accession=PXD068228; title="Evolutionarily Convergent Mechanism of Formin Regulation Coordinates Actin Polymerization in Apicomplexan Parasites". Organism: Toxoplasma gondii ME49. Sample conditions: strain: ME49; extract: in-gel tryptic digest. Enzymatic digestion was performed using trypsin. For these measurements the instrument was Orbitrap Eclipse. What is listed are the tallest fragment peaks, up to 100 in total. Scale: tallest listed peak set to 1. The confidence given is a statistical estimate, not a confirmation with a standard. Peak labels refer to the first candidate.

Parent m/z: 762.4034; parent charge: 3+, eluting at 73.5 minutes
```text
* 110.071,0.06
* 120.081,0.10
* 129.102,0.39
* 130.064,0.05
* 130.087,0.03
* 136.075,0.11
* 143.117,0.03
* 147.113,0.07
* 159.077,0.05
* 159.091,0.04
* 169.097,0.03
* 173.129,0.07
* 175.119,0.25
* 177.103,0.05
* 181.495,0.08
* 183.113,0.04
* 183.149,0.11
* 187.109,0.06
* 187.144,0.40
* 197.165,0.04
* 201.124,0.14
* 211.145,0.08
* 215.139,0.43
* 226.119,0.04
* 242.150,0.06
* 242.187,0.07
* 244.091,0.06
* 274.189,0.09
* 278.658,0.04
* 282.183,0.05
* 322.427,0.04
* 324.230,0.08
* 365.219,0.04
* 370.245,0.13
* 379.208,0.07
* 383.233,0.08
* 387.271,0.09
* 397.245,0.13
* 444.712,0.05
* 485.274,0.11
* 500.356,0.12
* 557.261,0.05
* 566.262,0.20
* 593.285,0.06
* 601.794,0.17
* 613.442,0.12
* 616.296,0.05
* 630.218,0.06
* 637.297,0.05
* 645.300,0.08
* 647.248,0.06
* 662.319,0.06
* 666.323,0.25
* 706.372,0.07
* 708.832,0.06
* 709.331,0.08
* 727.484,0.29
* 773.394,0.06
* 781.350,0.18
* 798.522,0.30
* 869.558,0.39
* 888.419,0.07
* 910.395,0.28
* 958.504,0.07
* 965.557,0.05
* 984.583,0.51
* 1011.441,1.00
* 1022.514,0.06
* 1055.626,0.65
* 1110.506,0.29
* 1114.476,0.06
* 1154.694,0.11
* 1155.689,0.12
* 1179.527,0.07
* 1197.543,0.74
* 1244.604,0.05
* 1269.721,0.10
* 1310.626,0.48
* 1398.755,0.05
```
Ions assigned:
y1 +R 175.119
y2 +V 274.189
y3 +L 387.271
y4 +L 500.356
y5 +L 613.442
y6 +N 727.484
y7 +A 798.522
y8 +A 869.558
y9 +D 984.583
y10 +A 1055.626
y11 +V 1154.694
y12 +D 1269.721
y18++ 1022.514
b2 +KL 242.187
b3 +Q 370.245
b4 +D 485.274
b5 +C[Carbamidomethyl] 645.300
b6 +K 773.394
b7 +D 888.419
b7++ 444.712
b9++ +QD 566.262
b12++ +VAD 708.832
b9-NH3 1114.476
b9-H2O++ 557.261
b12++ M+1 709.331
y11 M+1 1155.689
Top hit: KLQDC[Carbamidomethyl]KDQDVADAANLLLVR (firm)
PTMs: carbamidomethylation on C5 | Intensity explained: 37% | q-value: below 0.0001 | Measured neutral mass: 2284.188 Da | Stretches of unproven order: K1-L2
Likely co-fragmented peptide: TLLSVTEDSAEGFR, 2+, precursor 762.88. Ions: b2 215.139, y3 379.208, y6 666.323, y7 781.350, y8 910.395, y9 1011.441, y10 1110.506, y11 1197.543, y12 1310.626